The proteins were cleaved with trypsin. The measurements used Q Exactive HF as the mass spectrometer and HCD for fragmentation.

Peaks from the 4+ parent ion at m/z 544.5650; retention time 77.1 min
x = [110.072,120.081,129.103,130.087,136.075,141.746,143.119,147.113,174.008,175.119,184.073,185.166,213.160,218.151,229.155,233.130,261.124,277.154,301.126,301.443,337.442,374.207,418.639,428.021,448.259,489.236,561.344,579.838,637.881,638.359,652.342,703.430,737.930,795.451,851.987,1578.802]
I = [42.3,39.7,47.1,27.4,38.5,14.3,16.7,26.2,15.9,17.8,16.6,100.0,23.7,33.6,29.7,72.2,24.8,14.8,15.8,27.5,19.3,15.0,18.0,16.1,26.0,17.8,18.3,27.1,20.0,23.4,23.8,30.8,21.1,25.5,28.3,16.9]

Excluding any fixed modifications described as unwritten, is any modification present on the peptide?
No modification to report.

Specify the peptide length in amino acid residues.
Its length is 19 residues.

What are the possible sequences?
LVPYLDSLVQHLHVIMVAK, firm, 99%

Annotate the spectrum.
| m/z | ion |
|---|---|
| 147.113 | y1 +K |
| 218.151 | y2 +A |
| 448.259 | y4 +MV |
| 561.344 | y5 +I |
| 737.930 | y13++ |
| 795.451 | y14++ +D |
| 851.987 | y15++ +L |
| 213.160 | b2 +LV |
| 129.103 | y1-H2O |
| 130.087 | y1-NH3 |
| 185.166 | a2 |
| 233.130 | int. PY-CO |
| 261.124 | int. PY |
| 277.154 | int. YL |
| 374.207 | int. PYL |
| 489.236 | int. PYLD |
| 110.072 | immonium H |
| 136.075 | immonium Y |